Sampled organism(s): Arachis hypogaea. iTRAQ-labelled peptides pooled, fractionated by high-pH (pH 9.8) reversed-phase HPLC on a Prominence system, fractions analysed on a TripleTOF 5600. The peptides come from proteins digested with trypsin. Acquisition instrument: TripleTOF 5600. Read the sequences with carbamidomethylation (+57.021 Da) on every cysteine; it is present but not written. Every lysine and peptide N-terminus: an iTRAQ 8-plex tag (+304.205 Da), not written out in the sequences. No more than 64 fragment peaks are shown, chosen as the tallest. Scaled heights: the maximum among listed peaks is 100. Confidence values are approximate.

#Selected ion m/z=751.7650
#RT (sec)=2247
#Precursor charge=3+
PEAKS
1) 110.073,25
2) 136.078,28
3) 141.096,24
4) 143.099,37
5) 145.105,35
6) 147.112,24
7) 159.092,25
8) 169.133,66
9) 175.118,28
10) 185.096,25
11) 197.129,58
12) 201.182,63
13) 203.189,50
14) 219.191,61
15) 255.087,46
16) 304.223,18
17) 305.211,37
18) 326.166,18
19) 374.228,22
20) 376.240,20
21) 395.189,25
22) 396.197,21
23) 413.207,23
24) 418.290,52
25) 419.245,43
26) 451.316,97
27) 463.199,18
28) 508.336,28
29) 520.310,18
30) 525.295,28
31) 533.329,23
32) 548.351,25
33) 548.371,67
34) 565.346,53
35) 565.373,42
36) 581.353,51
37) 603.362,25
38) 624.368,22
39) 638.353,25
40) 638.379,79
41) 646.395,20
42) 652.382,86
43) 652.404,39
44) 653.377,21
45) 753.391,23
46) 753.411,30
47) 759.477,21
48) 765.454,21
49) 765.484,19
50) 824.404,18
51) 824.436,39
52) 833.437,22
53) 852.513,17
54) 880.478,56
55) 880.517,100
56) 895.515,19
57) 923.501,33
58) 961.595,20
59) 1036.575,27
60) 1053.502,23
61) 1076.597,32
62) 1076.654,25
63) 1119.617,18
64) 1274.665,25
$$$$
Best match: LYGIEPVESPVLSGGK (99%)
Modifications: only the fixed ones; Elemental formula: C89[13C]14H169N23[15N]2O30; Calculated monoisotopic mass: 2252.2878 Da; Measured neutral mass: 2252.273 Da; Residues whose order the peaks leave open: I4-E5, P6-S9, P10-V11, S13-G14
Labelled peaks:
m/z 136.078: immonium Y
m/z 305.211: tag ion
m/z 418.290: b1
m/z 451.316: y1
m/z 508.336: y2
m/z 581.353: b2
m/z 638.379: b3
m/z 652.404: y4
m/z 765.484: y5
m/z 852.513: a5
m/z 880.517: b5
m/z 961.595: y7